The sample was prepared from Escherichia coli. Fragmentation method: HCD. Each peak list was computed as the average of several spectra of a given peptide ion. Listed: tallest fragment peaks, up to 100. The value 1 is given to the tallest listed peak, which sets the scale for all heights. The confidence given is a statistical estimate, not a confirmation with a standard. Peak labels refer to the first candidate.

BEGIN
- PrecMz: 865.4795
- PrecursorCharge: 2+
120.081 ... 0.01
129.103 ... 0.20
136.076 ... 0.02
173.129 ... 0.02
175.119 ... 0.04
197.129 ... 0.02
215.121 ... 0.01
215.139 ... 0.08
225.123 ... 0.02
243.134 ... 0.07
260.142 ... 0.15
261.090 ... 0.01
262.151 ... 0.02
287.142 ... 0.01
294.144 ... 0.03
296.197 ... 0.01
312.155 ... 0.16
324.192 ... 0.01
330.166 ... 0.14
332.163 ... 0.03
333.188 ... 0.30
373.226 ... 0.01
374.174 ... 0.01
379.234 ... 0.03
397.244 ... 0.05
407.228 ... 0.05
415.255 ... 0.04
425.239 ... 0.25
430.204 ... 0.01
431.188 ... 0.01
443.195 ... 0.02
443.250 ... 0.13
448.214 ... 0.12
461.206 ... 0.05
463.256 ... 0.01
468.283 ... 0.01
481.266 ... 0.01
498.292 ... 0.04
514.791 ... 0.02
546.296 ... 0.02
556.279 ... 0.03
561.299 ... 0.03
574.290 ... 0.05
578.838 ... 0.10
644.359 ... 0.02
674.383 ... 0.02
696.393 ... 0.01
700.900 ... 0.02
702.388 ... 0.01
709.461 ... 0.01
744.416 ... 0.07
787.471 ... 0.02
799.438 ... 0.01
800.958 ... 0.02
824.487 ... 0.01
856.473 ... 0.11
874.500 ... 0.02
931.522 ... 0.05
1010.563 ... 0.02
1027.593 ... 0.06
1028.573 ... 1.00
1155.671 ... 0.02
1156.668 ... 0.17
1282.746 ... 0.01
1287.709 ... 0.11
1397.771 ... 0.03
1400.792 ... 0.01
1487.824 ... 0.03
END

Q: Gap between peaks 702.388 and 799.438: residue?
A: Taking the difference yields 97.050, in agreement with proline (P), residue mass 97.053.

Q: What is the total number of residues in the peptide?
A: 16 residues long.

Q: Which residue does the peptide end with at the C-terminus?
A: R, that is, arginine.

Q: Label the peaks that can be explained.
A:
175.119	y1+
215.139	a2+
225.123	b2-H2O+
243.134	b2+
260.142	internal MK
262.151	y2+
312.155	b3-H2O+
330.166	b3+
332.163	internal SLM
333.188	y3+
373.226	internal LMK
415.255	a4+
425.239	b4-H2O+
430.204	y4-H2O+
431.188	y4-NH3+
443.250	b4+
448.214	y4+
468.283	internal PGSLL
514.791	y10++
546.296	a5+
556.279	b5-H2O+
561.299	y5+
574.290	b5+
578.838	y11++
644.359	y12++
674.383	y6+
700.900	y13++
702.388	b6+
744.416	y14++
787.471	y7+
799.438	b7+
800.958	y15++
874.500	y8+
931.522	y9+
1010.563	y10-H2O+
1028.573	y10+
1156.668	y11+
1282.746	b12+
1287.709	y12+
1397.771	b13+
1400.792	y13+
1487.824	y14+

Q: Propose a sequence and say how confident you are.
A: EISLMKPGSLLIN[Deamidated]ASR
Estimated probability: 0.99

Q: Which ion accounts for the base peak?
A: At m/z 1028.573 the ion is y10+, which denotes the last 10 residues (PGSLLINASR), charge 1+.

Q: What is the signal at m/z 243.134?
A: It is b2+ at m/z 243.134: the first 2 residues (EI), charge 1+.

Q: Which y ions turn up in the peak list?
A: y1, y2, y3, y4, y5, y6, y7, y8, y9, y10, y11, y12, y13, y14 and y15.

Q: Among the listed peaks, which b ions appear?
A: b2, b3, b4, b5, b6, b7, b12 and b13.